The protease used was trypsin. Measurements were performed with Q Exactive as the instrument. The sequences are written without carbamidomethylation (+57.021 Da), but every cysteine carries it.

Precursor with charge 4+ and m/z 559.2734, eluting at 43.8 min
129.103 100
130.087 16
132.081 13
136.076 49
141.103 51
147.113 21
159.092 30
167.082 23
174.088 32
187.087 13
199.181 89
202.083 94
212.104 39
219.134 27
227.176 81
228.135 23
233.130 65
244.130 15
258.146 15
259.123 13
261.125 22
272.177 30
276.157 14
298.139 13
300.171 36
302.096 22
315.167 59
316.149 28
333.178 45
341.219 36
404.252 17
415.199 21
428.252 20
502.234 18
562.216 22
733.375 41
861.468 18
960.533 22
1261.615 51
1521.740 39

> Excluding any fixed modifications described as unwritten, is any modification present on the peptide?
No, nothing to report.

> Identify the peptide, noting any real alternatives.
LWDSPNPYADDVKDVDKEK (very high, 99%)

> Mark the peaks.
129.103 is y(1)-H2O, 130.087 is y(1)-NH3, 136.076 is imm(Y), 147.113 is y(1), 159.092 is imm(W), 258.146 is y(2)-H2O, 272.177 is a(2), 276.157 is y(2), 300.171 is b(2), 404.252 is y(3), 415.199 is b(3), 502.234 is b(4), 562.216 is int(PYADD), 733.375 is y(6), 861.468 is y(7), 960.533 is y(8), 1521.740 is y(13)

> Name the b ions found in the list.
b2, b3 and b4.